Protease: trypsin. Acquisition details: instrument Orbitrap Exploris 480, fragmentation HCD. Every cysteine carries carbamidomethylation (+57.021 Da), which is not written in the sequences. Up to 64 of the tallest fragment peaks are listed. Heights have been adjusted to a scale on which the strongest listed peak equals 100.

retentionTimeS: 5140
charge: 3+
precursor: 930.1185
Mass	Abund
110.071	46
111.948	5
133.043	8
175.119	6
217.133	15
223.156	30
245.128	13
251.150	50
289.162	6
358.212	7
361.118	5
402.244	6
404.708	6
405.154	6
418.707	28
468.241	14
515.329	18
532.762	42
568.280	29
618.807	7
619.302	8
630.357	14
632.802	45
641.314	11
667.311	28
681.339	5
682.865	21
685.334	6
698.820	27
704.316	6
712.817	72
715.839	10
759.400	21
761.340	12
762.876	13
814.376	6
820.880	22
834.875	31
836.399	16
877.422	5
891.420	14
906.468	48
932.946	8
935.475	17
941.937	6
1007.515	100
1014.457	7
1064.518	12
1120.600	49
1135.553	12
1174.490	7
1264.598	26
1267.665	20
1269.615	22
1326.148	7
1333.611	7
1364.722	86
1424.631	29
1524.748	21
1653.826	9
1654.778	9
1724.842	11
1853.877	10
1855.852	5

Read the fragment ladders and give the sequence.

Precursor m/z 930.1185 at 3+ works out to 2787.334 Da neutral mass.

y ladder from the C-terminus, baseline water + proton = 19.018:
y1 175.119: +156.101 = R
y2 289.162: +114.043 = N
y3 402.244: +113.082 = L/I
y4 515.329: +113.085 = L/I
y5 630.357: +115.028 = D
y6 759.400: +129.043 = E
y7 906.468: +147.068 = F
y8 1007.515: +101.047 = T
y9 1120.600: +113.085 = L/I
y10 1267.665: +147.065 = F
y11 1364.722: +97.057 = P
y12 1524.748: +160.026 = C(+57.02)
y14 1724.842: +200.094 = tentatively A + E, order unknown
y15 1853.877: +129.035 = E
Gap from the last y ion to MH+: 934.46 = a gap, not read here

Start at 1.007 (a proton) and follow the b series from the N-terminus:
b2 251.150: +250.143 = tentatively H + L/I, order unknown
b 836.399: +585.249 = a gap, not read here
b 935.475: +99.076 = V
b 1064.518: +129.043 = E
b 1135.553: +71.035 = A
b 1264.598: +129.045 = E
b 1424.631: +160.033 = C(+57.02)

These singly charged ions give only part of the sequence: [250.143 Da][585.249 Da]VEAECPFLTFEDLLNR. L is written for L/I.

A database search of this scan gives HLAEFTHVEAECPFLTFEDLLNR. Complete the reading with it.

- HL: calculated 250.143, observed 250.143
- AEFTH: calculated 585.255, observed 585.249
The whole peptide comes to 2787.333 Da, against 2787.334 measured.

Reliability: 99%
Assignments:
ion	m/z
y1	175.119
y2	289.162
y3	402.244
y4	515.329
y5	630.357
y6	759.400
y7	906.468
y8	1007.515
y9	1120.600
y10	1267.665
y11	1364.722
y11++	682.865
y12	1524.748
y12++	762.876
y14	1724.842
y15	1853.877
y22++	1326.148
b2	251.150
b7	836.399
b7++	418.707
b8	935.475
b8++	468.241
b9	1064.518
b9++	532.762
b10	1135.553
b10++	568.280
b11	1264.598
b11++	632.802
b12	1424.631
b12++	712.817
b13++	761.340
b14++	834.875
b15++	891.420
b16++	941.937
b6-H2O	681.339
b16-H2O++	932.946
a2	223.156
int. PF-CO	217.133
int. PF	245.128
int. PFL	358.212
int. AEC	361.118
Imm-H	110.071
Imm-C(cam)	133.043